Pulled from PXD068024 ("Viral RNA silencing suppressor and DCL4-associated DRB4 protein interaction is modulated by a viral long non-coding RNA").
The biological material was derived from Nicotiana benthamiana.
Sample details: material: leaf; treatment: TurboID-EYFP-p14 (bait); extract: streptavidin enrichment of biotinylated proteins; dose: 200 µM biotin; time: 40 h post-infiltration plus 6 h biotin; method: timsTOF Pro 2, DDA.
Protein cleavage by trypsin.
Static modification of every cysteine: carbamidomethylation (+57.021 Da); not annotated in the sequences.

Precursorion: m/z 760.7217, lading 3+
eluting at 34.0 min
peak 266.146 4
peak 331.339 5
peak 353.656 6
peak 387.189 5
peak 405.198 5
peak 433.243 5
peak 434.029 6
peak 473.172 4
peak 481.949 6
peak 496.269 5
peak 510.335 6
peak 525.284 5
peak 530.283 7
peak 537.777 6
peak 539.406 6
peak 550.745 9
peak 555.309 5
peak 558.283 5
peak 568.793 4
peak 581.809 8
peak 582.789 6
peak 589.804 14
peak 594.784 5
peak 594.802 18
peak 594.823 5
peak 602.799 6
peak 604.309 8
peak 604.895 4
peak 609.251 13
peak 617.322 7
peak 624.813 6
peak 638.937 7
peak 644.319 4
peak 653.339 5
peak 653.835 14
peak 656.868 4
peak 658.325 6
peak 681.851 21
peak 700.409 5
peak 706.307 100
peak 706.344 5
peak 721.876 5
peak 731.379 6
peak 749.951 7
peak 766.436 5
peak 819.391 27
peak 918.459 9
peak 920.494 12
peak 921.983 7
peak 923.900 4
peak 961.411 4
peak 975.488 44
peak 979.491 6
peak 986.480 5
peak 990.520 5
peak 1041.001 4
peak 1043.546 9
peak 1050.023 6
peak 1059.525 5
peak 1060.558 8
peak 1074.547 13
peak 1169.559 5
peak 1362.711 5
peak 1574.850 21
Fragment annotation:
  609.251 y(5)+
  706.307 y(6)+ +P
  353.656 y(6)++
  819.391 y(7)+ +L
  918.459 y(8)+ +V
  975.488 y(9)+ +G
  1074.547 y(10)+ +V
  537.777 y(10)++
  558.283 b(5)+
  990.520 b(9)+
  653.339 b(12)++ +SEV
  1362.711 b(13)+ +G
  681.851 b(13)++
  731.379 b(14)++ +V
  1574.850 b(15)+ +L
  721.876 y(14)-H2O++
  530.283 b(10)-H2O++
  594.802 b(11)-H2O++
  387.189 int. VASE
  433.243 int. VYVA
  473.172 int. PMDE
Possible sequences:
1. TKDNVVYVASEVGVLPMDESK, probability 90%
Elemental formula: C99H162N24O35S
Mass error: +3.4 ppm
Intensity explained: 55%
Cleavages seen: 8 of 20
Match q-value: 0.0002
Neutral mass: 2279.143 Da
Order taken from the database: T1-V5, V6-A9, S10-E11, M17-K21